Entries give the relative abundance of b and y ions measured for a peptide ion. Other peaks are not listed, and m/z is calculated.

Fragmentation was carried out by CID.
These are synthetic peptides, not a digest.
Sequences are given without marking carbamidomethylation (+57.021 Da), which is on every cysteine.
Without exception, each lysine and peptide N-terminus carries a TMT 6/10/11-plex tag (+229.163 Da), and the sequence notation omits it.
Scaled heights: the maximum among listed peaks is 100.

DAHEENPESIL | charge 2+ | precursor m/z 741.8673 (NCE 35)
  (345.197,4.3) b1
  (463.214,23.4) b6²⁺
  (511.741,12.8) b7²⁺
  (553.293,8.5) b3
  (558.313,21.3) y5
  (576.262,100.0) b8²⁺
  (619.778,72.4) b9²⁺
  (672.356,4.3) y6
  (676.320,12.8) b10²⁺
  (682.336,8.5) b4
  (811.378,21.3) b5
  (925.421,80.9) b6
  (1151.517,4.3) b8

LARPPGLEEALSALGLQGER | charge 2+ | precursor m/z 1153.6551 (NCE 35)
  (343.254,13.0) b1
  (361.183,2.0) y3
  (414.291,20.0) b2
  (489.242,3.0) y4
  (570.393,53.0) b3
  (602.326,6.0) y5
  (632.367,7.0) b10²⁺
  (659.347,15.0) y6
  (667.445,2.0) b4
  (686.857,1.0) y13²⁺
  (688.909,8.0) b11²⁺
  (732.425,16.0) b12²⁺
  (743.399,2.0) y14²⁺
  (764.498,2.0) b5
  (767.943,20.0) b13²⁺
  (772.431,9.0) y7
  (820.436,3.0) y16²⁺
  (821.519,5.0) b6
  (824.485,13.0) b14²⁺
  (843.468,17.0) y8
  (852.996,43.0) b15²⁺
  (868.963,30.0) y17²⁺
  (909.538,14.0) b16²⁺
  (930.500,17.0) y9
  (934.604,6.0) b7
  (947.013,15.0) y18²⁺
  (973.567,26.0) b17²⁺
  (982.532,15.0) y19²⁺
  (1002.078,6.0) b18²⁺
  (1043.584,11.0) y10
  (1063.646,58.0) b8
  (1066.599,20.0) b19²⁺
  (1114.621,100.0) y11
  (1192.689,52.0) b9
  (1243.664,55.0) y12
  (1263.726,12.0) b10
  (1372.707,10.0) y13
  (1376.810,17.0) b11
  (1463.842,11.0) b12
  (1485.791,6.0) y14
  (1534.879,12.0) b13
  (1542.812,37.0) y15
  (1639.865,12.0) y16
  (1647.963,20.0) b14
  (1704.985,9.0) b15
  (1736.918,95.0) y17
  (1818.069,9.0) b16
  (1893.019,1.0) y18
  (1946.127,6.0) b17
  (1964.056,1.0) y19

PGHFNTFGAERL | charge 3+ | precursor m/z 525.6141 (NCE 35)
  (244.645,1.0) y4²⁺
  (261.155,24.0) b3²⁺
  (288.203,7.0) y2
  (334.690,20.0) b4²⁺
  (346.690,2.0) y6²⁺
  (384.244,15.0) b2
  (391.711,100.0) b5²⁺
  (397.214,2.0) y7²⁺
  (417.246,9.0) y3
  (442.235,50.0) b6²⁺
  (454.235,3.0) y8²⁺
  (488.283,72.0) y4
  (515.769,17.0) b7²⁺
  (521.303,13.0) b3
  (544.280,10.0) b8²⁺
  (545.304,91.0) y5
  (579.798,14.0) b9²⁺
  (596.299,2.0) y10²⁺
  (624.810,4.0) y11²⁺
  (644.320,10.0) b10²⁺
  (668.372,10.0) b4
  (692.373,64.0) y6
  (722.370,7.0) b11²⁺
  (782.415,5.0) b5
  (793.420,38.0) y7
  (883.462,1.0) b6
  (907.463,25.0) y8
  (1054.532,3.0) y9

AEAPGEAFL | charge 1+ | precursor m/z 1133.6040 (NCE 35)
  (430.250,48.0) b2
  (501.287,75.0) b3
  (598.340,3.0) b4
  (633.324,36.0) y6
  (655.361,9.0) b5
  (704.361,11.0) y7
  (784.404,82.0) b6
  (855.441,83.0) b7
  (1002.509,100.0) b8

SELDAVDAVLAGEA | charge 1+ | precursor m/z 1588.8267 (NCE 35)
  (446.245,3.6) b2
  (559.329,7.3) b3
  (674.356,80.0) b4
  (745.393,29.1) b5
  (844.461,41.8) b6
  (959.488,100.0) b7
  (1030.525,60.0) b8
  (1129.594,80.0) b9
  (1143.589,1.8) y12
  (1242.678,40.0) b10
  (1313.715,29.1) b11
  (1370.736,7.3) b12
  (1499.779,7.3) b13